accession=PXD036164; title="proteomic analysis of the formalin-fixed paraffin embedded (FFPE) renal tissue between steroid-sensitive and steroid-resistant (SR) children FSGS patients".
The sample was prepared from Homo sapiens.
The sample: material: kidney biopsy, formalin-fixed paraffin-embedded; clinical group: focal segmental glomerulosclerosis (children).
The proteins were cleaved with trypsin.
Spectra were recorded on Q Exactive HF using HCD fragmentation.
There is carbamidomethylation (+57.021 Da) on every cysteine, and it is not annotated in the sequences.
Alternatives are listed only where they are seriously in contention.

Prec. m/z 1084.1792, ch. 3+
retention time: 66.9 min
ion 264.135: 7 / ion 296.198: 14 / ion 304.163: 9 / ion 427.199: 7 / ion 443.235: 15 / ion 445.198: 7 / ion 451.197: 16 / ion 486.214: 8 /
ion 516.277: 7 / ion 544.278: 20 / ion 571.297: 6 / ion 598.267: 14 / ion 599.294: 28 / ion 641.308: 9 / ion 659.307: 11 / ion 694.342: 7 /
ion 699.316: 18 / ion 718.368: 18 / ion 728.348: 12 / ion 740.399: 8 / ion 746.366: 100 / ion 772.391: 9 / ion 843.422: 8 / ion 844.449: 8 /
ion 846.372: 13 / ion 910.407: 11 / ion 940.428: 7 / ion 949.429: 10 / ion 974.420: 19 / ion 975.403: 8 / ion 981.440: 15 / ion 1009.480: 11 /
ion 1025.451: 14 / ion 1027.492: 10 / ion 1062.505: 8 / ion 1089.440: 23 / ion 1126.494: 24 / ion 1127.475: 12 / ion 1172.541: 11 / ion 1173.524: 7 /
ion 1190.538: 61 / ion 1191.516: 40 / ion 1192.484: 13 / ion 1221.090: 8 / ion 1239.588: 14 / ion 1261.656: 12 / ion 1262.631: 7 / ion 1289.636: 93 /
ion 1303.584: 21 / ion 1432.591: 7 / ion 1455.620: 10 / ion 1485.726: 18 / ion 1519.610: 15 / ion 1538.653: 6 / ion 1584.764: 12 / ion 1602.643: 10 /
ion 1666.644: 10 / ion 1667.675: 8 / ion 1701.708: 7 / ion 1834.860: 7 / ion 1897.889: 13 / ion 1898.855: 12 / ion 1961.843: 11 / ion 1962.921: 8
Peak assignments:
m/z 296.20: internal-VPV
m/z 304.16: y(2)
m/z 451.20: y(3)
m/z 486.21: b(5)
m/z 544.28: internal-PPSYV
m/z 571.30: a(6)
m/z 598.27: y(4)
m/z 599.29: b(6)
m/z 699.32: y(5)
m/z 718.37: a(7)
m/z 728.35: b(7)-H2O
m/z 746.37: b(7)
m/z 843.42: b(8)
m/z 981.44: y(16)++
m/z 1009.48: b(10)-H2O
m/z 1027.49: b(10)
m/z 1172.54: b(11)-H2O
m/z 1289.64: b(12)
m/z 1485.73: b(14)
m/z 1666.64: y(13)
m/z 1834.86: b(17)
m/z 1961.84: y(16)
Suggested sequence: HSGGFIFPPSYVPVVM[Dioxidation]SELTDQMTFM[Oxidation]ER
Chance of being right: 25%
Alternatives: HSGGFIFPPSYVPVVMSELTDQM[Dioxidation]TFM[Oxidation]ER (15%)
Measured neutral mass: 3249.516 Da